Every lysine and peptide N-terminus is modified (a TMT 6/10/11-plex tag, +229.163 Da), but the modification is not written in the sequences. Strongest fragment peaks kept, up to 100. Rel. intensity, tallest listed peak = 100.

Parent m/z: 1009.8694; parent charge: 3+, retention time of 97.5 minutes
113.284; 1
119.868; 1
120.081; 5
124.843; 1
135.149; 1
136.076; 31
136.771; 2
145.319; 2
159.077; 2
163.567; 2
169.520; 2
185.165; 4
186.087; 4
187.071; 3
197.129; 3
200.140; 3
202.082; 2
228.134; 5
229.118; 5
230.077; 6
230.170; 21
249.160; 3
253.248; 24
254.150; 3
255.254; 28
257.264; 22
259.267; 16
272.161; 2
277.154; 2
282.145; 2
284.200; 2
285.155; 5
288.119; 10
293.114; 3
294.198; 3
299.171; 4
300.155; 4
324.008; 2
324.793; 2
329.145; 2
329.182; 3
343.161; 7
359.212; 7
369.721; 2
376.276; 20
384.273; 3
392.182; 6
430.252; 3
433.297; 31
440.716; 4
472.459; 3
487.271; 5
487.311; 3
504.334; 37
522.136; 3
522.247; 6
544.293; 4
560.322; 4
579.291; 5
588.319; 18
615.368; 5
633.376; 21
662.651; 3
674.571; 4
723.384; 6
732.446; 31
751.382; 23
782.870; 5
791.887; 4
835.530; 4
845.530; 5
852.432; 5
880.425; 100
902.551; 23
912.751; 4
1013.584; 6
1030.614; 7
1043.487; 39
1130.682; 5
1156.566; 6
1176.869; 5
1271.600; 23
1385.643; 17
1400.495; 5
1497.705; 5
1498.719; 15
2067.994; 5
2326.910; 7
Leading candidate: EAGTYEYLDNITGELVQGIVEAGK (very high, 99%)
Molecular formula: C129[13C]8H217N29[15N]2O45
Monoisotopic mass: 3026.5854 Da
Intensity explained: 74%
Bonds covered: 19 of 23
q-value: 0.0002
Measured neutral mass: 3026.586 Da
Residues whose order the peaks leave open: T12-V16
Peaks accounted for:
mz,ion
376.276,y(1)
433.297,y(2)
504.334,y(3)
633.376,y(4)
732.446,y(5)
845.530,y(6)
902.551,y(7)
1030.614,y(8)
359.212,b(1)
430.252,b(2)
487.271,b(3)
588.319,b(4)
751.382,b(5)
880.425,b(6)
1043.487,b(7)
1156.566,b(8)
1271.600,b(9)
1385.643,b(10)
1498.719,b(11)
487.311,y(3)-NH3
615.368,y(4)-H2O
1013.584,y(8)-NH3
560.322,a(4)
723.384,a(5)
852.432,a(6)
159.077,internal-GT
186.087,internal-QG
187.071,internal-GE
200.140,internal-NI-CO
202.082,internal-DN-CO
228.134,internal-NI
229.118,internal-LD
230.077,internal-DN
249.160,internal-YL-CO
254.150,internal-ITG-H2O
272.161,internal-ITG
277.154,internal-YL
282.145,internal-GEL-H2O
285.155,internal-VQG
288.119,internal-TGE
293.114,internal-YE
299.171,internal-QGI
300.155,internal-GEL
329.182,internal-NIT
343.161,internal-LDN
392.182,internal-YLD
136.076,imm Y
230.170,whole tag

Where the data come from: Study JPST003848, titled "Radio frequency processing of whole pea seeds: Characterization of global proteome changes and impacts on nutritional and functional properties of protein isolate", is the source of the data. The biological source of the sample is Lathyrus oleraceus subsp. oleraceus. The sample: material: seed protein isolate. The peptides result from digestion with trypsin. Analysis was carried out on Q Exactive.